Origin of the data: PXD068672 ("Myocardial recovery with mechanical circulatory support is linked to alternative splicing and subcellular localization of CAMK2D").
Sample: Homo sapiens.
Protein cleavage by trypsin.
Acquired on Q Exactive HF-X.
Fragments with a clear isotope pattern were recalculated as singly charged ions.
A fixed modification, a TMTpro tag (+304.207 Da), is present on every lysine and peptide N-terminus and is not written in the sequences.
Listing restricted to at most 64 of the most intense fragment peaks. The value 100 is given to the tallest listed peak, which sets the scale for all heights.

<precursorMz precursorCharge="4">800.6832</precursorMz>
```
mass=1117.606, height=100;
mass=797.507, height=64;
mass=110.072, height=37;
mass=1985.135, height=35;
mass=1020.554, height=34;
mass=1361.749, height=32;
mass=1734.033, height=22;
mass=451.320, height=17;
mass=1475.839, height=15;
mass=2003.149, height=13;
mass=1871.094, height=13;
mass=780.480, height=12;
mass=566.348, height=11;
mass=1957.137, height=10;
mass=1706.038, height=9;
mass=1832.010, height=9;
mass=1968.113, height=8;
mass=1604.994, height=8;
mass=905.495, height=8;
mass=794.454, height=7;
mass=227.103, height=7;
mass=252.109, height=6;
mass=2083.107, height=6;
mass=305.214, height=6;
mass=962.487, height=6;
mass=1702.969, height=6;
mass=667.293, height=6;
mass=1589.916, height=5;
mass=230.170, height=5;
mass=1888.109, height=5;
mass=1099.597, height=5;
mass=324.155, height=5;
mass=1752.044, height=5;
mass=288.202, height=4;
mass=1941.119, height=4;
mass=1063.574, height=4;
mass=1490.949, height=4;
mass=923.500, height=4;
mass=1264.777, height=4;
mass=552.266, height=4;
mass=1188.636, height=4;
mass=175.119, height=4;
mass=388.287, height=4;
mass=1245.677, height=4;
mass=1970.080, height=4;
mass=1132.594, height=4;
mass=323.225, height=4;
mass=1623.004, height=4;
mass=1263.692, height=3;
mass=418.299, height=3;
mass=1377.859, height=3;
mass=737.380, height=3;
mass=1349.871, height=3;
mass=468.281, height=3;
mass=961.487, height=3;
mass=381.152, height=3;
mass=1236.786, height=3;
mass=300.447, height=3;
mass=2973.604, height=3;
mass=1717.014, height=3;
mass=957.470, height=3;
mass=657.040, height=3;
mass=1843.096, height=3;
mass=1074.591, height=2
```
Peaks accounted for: 451.320 (y(1) +K); 566.348 (y(2) +D); 794.454 (y(4) +ID); 923.500 (y(5) +E); 1020.554 (y(6) +P); 1117.606 (y(7) +P); 1063.574 (b(6)); 1263.692 (b(8) +SL); 1475.839 (b(10) +VI); 1702.969 (b(12) +LN); 1832.010 (b(13) +E); 2083.107 (b(15) +HN); 905.495 (y(5)-H2O); 1099.597 (y(7)-H2O); 797.507 (b(4)-H3PO4); 1132.594 (b(7)-H2O); 1245.677 (b(8)-H2O); 1264.777 (b(9)-H3PO4); 1377.859 (b(10)-H3PO4); 1490.949 (b(11)-H3PO4); 1604.994 (b(12)-H3PO4); 1734.033 (b(13)-H3PO4); 1871.094 (b(14)-H3PO4); 1985.135 (b(15)-H3PO4); 227.103 (int PE); 252.109 (int HN); 324.155 (int PPE); 381.152 (int NEH); 468.281 (int PASLV); 552.266 (int PPEID); 667.293 (int PPEIDD); 110.072 (imm H); 305.214 (tag ion)
First choice: RRPT(+79.97)PASLVILNEHNPPEIDDK [0.98]
Modified residues: phosphorylation on T4 | Elemental formula: C125[13C]14H230N35[15N]4O44P | Monoisotopic mass: 3198.7048 Da | Precursor mass error: -0.3 ppm | Intensity explained: 73% | Taxon: Homo sapiens | Precursor neutral mass: 3198.704 Da | Order not fixed by the main ion series: R1-A6, S7-L8, V9-I10, L11-N12, H14-N15, I19-D20